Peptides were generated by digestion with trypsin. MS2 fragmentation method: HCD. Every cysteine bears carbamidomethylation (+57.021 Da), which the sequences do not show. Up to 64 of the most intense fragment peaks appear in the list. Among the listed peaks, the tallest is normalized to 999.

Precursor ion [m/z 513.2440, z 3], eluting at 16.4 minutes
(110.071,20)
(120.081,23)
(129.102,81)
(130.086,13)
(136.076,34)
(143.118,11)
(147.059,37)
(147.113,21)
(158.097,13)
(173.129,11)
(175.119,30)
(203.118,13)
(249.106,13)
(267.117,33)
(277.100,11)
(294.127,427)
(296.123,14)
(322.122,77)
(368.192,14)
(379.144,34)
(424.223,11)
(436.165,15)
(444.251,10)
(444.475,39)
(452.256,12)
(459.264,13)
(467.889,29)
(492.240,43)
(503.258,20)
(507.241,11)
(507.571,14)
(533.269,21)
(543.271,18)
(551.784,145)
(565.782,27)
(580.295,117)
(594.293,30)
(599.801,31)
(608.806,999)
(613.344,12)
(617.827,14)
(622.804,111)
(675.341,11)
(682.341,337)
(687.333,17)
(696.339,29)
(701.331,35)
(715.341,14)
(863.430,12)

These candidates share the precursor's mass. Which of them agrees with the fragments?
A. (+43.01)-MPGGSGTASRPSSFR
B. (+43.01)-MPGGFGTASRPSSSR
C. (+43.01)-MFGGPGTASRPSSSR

It's C: (+43.01)-MFGGPGTASRPSSSR. Count of matched b and y ions: 3 for A, 5 for B and 11 for C.

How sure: 99%
Identified fragments:
120.081	imm(F)
147.059	a1
175.119	y1
294.127	a2
322.122	b2
379.144	b3
424.223	y8++
436.165	b4
503.258	y10++
507.241	p-H2O+++
507.571	p-NH3+++
533.269	y5
543.271	y11-NH3++
551.784	y11++
580.295	y12++
599.801	y13-H2O++
608.806	y13++
682.341	y14++